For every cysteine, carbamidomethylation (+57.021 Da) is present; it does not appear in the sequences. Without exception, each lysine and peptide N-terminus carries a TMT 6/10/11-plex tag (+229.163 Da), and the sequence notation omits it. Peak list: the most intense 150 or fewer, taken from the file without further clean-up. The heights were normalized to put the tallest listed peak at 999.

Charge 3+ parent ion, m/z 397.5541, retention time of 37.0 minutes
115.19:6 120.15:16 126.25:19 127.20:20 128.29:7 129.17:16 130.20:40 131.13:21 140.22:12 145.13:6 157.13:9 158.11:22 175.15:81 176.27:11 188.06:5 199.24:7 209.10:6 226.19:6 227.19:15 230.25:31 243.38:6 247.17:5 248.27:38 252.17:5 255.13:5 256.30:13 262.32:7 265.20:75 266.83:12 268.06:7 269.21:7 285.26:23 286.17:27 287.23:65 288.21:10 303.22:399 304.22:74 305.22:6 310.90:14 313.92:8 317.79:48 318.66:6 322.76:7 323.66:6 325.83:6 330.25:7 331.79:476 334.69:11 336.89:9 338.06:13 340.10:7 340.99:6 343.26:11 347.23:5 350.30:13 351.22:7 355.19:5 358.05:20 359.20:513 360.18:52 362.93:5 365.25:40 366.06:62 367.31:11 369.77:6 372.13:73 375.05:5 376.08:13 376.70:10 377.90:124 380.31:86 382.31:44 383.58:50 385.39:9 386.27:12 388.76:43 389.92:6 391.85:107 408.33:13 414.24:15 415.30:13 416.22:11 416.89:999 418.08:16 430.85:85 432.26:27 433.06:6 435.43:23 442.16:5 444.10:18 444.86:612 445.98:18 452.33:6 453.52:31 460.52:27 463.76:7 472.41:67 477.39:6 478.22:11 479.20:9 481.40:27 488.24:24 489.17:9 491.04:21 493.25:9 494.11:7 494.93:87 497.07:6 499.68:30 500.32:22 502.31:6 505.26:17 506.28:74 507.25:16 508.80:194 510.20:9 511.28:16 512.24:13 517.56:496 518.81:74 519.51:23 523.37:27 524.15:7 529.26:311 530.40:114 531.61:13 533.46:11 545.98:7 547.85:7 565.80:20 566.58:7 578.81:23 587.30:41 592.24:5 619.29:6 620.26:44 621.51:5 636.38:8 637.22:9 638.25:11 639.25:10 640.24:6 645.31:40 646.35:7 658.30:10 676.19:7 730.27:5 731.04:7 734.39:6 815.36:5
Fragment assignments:
mz,ion
158.11,y1-NH3
175.15,y1
265.20,y4++
286.17,y2-NH3
303.22,y2
331.79,b3++
359.20,b1
360.18,b1 iso1
380.31,b4++
391.85,prec-H2O+++
416.89,y6++
432.26,y3
433.06,y3 iso1
444.86,b5++
488.24,b2-H2O
489.17,b2-H2O iso1
506.28,b2
507.25,b2 iso1
508.80,b6++
529.26,y4
530.40,y4 iso1
645.31,b3-NH3
646.35,b3-NH3 iso1
Putative peptide: EFRPEQR
Estimated confidence: 99%
Modified residues: only the fixed ones
Elemental formula: C49[13C]4H84N15[15N]O15
Error: -0.2 ppm
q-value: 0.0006
Taxon: Paratrimastix pyriformis
Order taken from the database: none

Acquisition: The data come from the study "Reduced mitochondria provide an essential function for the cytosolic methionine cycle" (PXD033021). Species sampled: Paratrimastix pyriformis. The sample: material: cells; tmt channels: differential centrifugation subcellular fractions (LOPIT). The proteins were cleaved with trypsin. Instrument used: Orbitrap Fusion. Fragmentation used: CID. MS2 resolution: low (0.5 m/z tolerance).